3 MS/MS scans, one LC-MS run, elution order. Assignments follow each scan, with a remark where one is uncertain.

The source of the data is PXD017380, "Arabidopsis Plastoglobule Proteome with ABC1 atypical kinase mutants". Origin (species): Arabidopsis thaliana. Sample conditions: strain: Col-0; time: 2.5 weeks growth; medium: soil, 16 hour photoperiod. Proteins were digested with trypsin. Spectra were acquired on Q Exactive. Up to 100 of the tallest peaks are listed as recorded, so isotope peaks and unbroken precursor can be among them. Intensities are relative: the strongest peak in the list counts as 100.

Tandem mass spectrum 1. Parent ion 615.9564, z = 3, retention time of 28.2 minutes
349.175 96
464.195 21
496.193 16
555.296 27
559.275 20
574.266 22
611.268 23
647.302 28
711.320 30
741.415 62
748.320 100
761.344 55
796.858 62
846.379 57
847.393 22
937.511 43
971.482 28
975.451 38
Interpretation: no peptide assigned

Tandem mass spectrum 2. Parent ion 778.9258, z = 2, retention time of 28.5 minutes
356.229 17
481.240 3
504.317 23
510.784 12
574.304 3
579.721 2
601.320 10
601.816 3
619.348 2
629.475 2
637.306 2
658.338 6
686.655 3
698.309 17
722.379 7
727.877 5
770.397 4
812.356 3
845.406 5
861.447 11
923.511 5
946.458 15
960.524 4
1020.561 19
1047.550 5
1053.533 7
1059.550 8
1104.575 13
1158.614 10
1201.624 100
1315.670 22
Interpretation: IKNPGSVNQDPIFK (prob. 0.99)
Fragment assignments: b3 356.229, y4 504.317, y11^2 601.320, y11^2 iso1 601.816, y5 619.348, y12^2 658.338, y13^2 722.379, y7 861.447, y8 960.524, y9 1047.550, b10 1053.533, y10 1104.575, y11 1201.624, y12 1315.670

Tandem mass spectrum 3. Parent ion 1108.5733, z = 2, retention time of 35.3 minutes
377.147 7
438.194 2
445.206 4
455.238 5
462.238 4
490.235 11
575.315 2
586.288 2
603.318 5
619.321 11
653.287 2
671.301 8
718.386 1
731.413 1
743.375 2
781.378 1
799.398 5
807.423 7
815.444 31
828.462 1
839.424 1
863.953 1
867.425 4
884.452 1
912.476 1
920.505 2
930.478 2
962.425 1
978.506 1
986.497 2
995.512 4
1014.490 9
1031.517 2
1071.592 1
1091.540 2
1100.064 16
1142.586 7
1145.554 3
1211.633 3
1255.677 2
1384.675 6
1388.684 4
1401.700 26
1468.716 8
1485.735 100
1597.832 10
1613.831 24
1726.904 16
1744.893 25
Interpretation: W[+3.9949]ADIIKPGSVNTDPVFPNNK (prob. 0.85) or other (prob. 0.15)
Fragment assignments: b3 377.147, a4 462.238, b4 490.235, b5 603.318, y5 619.321, y6 718.386, b6 731.413, y14^2 743.375, y15^2 807.423, y7 815.444, b7 828.462, y16^2 863.953, b17-H2O^2 912.476, y17^2 920.505, y8 930.478, b18^2 978.506, y9-NH3 1014.490, y9 1031.517, b10 1071.592, parent-NH3^2 1100.064, y10 1145.554, b13-NH3 1384.675, y13 1388.684, b13 1401.700, y14-NH3 1468.716, y14 1485.735, b15 1597.832, y15 1613.831, y16 1726.904, b16 1744.893